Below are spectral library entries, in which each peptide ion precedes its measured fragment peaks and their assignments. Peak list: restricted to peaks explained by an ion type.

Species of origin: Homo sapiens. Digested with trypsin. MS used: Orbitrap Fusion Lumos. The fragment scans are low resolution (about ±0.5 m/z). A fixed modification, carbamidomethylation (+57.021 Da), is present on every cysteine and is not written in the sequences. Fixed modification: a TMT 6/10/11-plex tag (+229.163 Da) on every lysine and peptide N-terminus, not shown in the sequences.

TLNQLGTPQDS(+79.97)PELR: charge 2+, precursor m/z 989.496
288.27=13 "y2"
514.30=67 "y4"
558.20=11 "b3"
583.39=40 "y5-H3PO4"
584.51=16 "y5-H3PO4 iso1"
663.28=11 "y5-H2O"
681.35=34 "y5"
682.32=14 "y5 iso1"
686.33=21 "b4"
799.55=37 "b5"
800.58=22 "b5 iso1"
856.42=24 "b6"
923.40=61 "y8-H3PO4"
924.41=36 "y7"
957.60=100 "b7"
958.68=54 "b7 iso1"
980.98=56 "precursor-H2O²⁺"
1021.46=18 "y8"
1081.62=13 "y10-H3PO4"
1279.58=10 "b10-H2O"
1280.64=17 "b10-NH3"
1297.62=34 "b10"
1366.60=22 "b11-H3PO4"
Confidence: confident, 99%

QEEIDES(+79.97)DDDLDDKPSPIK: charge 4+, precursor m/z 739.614
293.74=24 "y3²⁺"
376.53=33 "y1"
385.83=48 "y5²⁺"
489.35=8 "y2"
491.28=6 "y9³⁺"
564.73=9 "y6²⁺"
586.47=42 "y3"
587.50=8 "y3 iso1"
588.29=19 "a3"
616.32=8 "b3"
622.13=16 "y7²⁺"
673.50=9 "y4"
679.81=37 "y8²⁺"
694.53=23 "b10-H3PO4²⁺"
729.57=51 "b4"
770.51=51 "y5"
771.50=16 "y5 iso1"
793.65=6 "y10²⁺"
799.75=9 "b11²⁺"
844.45=7 "b5"
851.21=6 "y11²⁺"
973.48=8 "b6"
1044.83=19 "b14-H3PO4²⁺"
1093.91=100 "b14²⁺"
Confidence: confident, 99%

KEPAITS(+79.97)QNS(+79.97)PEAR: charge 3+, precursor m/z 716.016
246.17=22 "y2"
358.79=32 "b2²⁺"
442.89=16 "b4²⁺"
472.29=96 "y4"
473.27=23 "y4 iso1"
499.40=25 "b5²⁺"
549.90=23 "b6²⁺"
584.54=43 "b7-H3PO4²⁺"
667.37=95 "y11²⁺"
698.40=73 "b2-H2O"
731.35=58 "y13-H3PO4²⁺"
754.41=12 "b9²⁺"
789.34=100 "b10-H3PO4²⁺"
902.26=25 "b12-H3PO4²⁺"
951.10=25 "b12²⁺"
Confidence: fairly confident, 95%